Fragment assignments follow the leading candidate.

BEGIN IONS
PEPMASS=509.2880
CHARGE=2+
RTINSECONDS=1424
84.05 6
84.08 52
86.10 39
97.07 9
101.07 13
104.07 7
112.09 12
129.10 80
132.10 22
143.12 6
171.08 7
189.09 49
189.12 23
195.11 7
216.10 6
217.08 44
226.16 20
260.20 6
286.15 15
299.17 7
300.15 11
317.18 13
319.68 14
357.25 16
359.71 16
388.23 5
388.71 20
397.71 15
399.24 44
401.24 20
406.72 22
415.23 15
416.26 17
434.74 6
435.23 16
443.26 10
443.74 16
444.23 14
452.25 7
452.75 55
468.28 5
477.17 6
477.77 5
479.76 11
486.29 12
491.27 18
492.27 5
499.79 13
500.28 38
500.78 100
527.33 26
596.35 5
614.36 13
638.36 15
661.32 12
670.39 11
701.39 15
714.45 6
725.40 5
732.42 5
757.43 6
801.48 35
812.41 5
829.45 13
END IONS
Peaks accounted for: Imm-E-H2O at 84.05 | Imm-K-NH3 at 84.08 | Imm-L/I at 86.10 | Imm-Q at 101.07 | Imm-R-NH3 at 112.09 | y1+ at 132.10 | y2+ at 189.12 | b2+ at 286.15 | b5-NH3++ at 299.17 | y3-NH3+ at 300.15 | y3+ at 317.18 | b3+ at 399.24 | b7-NH3++ at 406.72 | b7++ at 415.23 | b8-H2O++ at 434.74 | b8-NH3++ at 435.23 | b8++ at 443.74 | precursor-H2O++ at 500.28 | precursor-NH3++ at 500.78 | b4+ at 527.33 | b5-H2O+ at 596.35 | b5+ at 614.36 | b6+ at 701.39 | y7+ at 732.42 | b7+ at 829.45
Peptide call: REIKSSQGL
Match confidence: high, 99%
Also possible: none found
Molecular formula: C42H76N14O15; Theoretical neutral mass: 1016.5615 Da; Backbone bonds with an ion: 7 of 8; Taxon: Homo sapiens

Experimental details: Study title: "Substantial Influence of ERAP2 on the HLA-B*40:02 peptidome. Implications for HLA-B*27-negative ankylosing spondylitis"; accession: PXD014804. Taxonomy: Homo sapiens. Sample details: strain: HMy2.C1R transfected with HLA-B*40:02; material: B lymphoblastoid cells; extract: HLA class I-bound peptides (W6/32 immunoaffinity, acid elution). Protease: none. Instrument used: Q Exactive. Fragmentation used: HCD.